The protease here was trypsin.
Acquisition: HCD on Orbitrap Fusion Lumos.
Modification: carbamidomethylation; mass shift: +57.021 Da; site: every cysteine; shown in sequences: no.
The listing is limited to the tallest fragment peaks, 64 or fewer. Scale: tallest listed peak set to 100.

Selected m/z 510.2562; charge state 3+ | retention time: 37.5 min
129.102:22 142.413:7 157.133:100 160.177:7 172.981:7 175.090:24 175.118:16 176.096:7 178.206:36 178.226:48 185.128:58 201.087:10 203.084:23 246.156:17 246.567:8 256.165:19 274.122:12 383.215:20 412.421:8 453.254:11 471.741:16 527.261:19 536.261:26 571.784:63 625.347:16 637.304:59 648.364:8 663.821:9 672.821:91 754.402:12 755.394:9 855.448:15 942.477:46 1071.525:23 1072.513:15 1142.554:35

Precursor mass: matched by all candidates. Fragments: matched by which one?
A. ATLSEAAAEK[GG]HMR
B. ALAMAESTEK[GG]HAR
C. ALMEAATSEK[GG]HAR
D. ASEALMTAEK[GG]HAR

B fits best.

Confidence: almost certain
Assignments: a2 at 157.13, int AM-CO at 175.09, y1 at 175.12, b2 at 185.13, int AE at 201.09, int AM at 203.08, y2 at 246.16, b3 at 256.17, int AMA at 274.12, y3 at 383.22, y7 2+ at 471.74, y8-H2O 2+ at 527.26, y8 2+ at 536.26, y9 2+ at 571.78, y4 at 625.35, y10 2+ at 637.30, y11-H2O 2+ at 663.82, y11 2+ at 672.82, y5 at 754.40, y6 at 855.45, y7 at 942.48, y8 at 1071.53, y9 at 1142.55